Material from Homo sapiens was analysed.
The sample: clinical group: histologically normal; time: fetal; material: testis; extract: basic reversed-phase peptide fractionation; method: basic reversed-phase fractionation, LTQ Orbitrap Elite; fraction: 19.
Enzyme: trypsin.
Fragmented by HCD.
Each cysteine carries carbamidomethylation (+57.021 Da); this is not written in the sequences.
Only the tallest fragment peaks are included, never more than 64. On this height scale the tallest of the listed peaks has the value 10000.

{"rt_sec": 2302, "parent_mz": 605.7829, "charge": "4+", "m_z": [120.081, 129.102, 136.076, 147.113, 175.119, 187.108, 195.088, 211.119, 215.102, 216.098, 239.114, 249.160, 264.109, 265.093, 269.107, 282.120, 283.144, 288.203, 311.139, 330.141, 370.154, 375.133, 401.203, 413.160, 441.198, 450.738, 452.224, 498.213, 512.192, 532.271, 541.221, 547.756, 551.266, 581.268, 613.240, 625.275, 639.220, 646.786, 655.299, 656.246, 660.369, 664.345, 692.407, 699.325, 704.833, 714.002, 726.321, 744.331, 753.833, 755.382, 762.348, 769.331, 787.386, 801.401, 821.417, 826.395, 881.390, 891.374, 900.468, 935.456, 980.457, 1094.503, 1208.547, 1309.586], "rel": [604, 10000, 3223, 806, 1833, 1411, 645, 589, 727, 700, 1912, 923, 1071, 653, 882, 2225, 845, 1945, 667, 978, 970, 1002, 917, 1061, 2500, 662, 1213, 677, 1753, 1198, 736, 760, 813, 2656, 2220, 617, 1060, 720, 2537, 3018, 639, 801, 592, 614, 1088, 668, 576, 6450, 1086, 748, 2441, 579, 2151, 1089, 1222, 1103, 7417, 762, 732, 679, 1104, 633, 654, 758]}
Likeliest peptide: (carb)-THMQDLKDVTNNVHYENYR, probability 99%
Formula: C102H154N32O35S
Monoisotopic mass: 2419.0975 Da
Precursor error: +2.1 ppm
Backbone bonds with an ion: 16 of 18
Protein's organism: Homo sapiens
Measured neutral mass: 2419.102 Da
Residues whose order the peaks leave open: T1-H2, N17-Y18
Peaks accounted for:
136.08	Y immonium
175.12	y(1)
187.11	DV-CO internal
215.10	DV internal
216.10	TN internal
264.11	b(2)-H2O
269.11	HM internal
282.12	b(2)
330.14	TNN internal
375.13	MQD internal
413.16	b(3)
441.20	y(6)++
452.22	y(3)
498.21	b(8)-NH3++
512.19	HMQD internal
541.22	b(4)
547.76	y(8)++
551.27	y(13)+++
581.27	y(4)
639.22	b(5)-NH3
646.79	y(10)-NH3++
655.30	y(10)++
656.25	b(5)
704.83	y(11)++
726.32	y(5)-H2O
744.33	y(5)
753.83	y(12)-NH3++
762.35	y(12)++
769.33	b(6)
826.40	y(13)++
881.39	y(6)
980.46	y(7)
1094.50	y(8)
1208.55	y(9)
1309.59	y(10)